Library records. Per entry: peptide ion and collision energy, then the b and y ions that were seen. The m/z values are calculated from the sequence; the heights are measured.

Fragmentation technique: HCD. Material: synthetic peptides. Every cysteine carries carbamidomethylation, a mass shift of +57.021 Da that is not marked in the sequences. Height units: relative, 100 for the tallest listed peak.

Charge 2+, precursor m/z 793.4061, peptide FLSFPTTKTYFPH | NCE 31
(156.077, 36) [y1+];
(253.130, 100) [y2+];
(261.160, 63) [b2+];
(348.192, 52) [b3+];
(400.198, 11) [y3+];
(447.229, 3) [y7++];
(495.260, 3) [b4+];
(497.753, 4) [y8++];
(512.279, 1) [b9++];
(546.280, 66) [y9++];
(563.261, 6) [y4+];
(619.814, 22) [y10++];
(663.330, 18) [y11++];
(664.309, 11) [y5+];
(693.361, 3) [b6+];
(719.872, 7) [y12++];
(792.404, 7) [y6+];
(794.408, 2) [b7+];
(893.452, 9) [y7+];
(922.503, 2) [b8+];
(994.499, 9) [y8+];
(1023.551, 3) [b9+];
(1091.552, 76) [y9+];
(1186.614, 7) [b10+];
(1238.620, 7) [y10+];
(1325.652, 18) [y11+];
(1333.683, 14) [b11+]

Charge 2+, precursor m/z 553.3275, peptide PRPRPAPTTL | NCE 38
(132.102, 19) [y1+];
(233.150, 34) [y2+];
(254.161, 64) [b2+];
(338.206, 8) [b6++];
(378.224, 8) [y7++];
(431.250, 16) [y4+];
(487.780, 22) [b9++];
(504.801, 11) [y9++];
(507.315, 9) [b4+];
(852.494, 100) [y8+]

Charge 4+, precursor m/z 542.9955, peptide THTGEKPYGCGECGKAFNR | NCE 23
(175.119, 1) [y1+];
(239.114, 36) [b2+];
(289.162, 1) [y2+];
(340.162, 5) [b3+];
(376.190, 1) [b7++];
(400.175, 1) [y10+++];
(426.711, 4) [y7++];
(436.230, 1) [y3+];
(457.722, 3) [b8++];
(486.233, 1) [b9++];
(505.887, 12) [y13+++];
(507.267, 5) [y4+];
(519.743, 2) [y9++];
(526.226, 2) [b5+];
(548.585, 2) [y14+++];
(554.905, 1) [b15+++];
(578.584, 1) [b16+++];
(591.600, 1) [y15+++];
(599.758, 1) [y10++];
(610.607, 17) [y16+++];
(628.269, 8) [y11++];
(644.289, 100) [y17+++];
(654.321, 3) [b6+];
(659.280, 2) [b12++];
(709.801, 2) [y12++];
(758.327, 6) [y13++];
(767.806, 1) [b14++];
(914.437, 1) [b8+]